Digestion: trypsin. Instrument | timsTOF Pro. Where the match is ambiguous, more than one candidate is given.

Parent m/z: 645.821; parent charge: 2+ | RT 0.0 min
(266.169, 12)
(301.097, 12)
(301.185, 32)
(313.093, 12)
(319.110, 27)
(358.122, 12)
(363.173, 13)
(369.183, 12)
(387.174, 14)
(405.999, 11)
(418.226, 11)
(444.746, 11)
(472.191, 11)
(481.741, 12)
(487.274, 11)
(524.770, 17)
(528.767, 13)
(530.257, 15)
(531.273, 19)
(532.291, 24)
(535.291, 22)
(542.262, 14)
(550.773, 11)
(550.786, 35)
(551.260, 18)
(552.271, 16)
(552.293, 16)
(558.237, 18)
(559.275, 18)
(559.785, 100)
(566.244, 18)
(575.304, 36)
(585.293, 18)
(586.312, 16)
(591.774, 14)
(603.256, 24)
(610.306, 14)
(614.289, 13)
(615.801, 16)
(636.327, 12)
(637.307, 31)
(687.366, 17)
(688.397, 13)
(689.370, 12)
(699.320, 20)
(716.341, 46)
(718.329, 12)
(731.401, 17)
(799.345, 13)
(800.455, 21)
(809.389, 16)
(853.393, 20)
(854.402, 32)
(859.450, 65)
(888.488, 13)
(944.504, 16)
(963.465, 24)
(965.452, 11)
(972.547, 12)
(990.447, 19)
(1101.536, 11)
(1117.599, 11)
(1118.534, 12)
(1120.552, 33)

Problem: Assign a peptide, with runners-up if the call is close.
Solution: C[Propionamide]GSLGNIHHKPG
Match confidence: secure

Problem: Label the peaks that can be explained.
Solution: 301.097 b3-H2O, 301.185 y3, 319.110 b3, 550.773 b10-H2O^2, 551.260 b10-NH3^2, 559.785 b10^2, 575.304 y5, 603.256 b6, 637.307 prec-NH3^2, 688.397 y6, 699.320 b7-NH3, 716.341 b7, 853.393 b8, 859.450 y8, 972.547 y9, 990.447 b9, 1101.536 b10-NH3, 1118.534 b10

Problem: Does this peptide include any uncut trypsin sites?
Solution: No missed sites.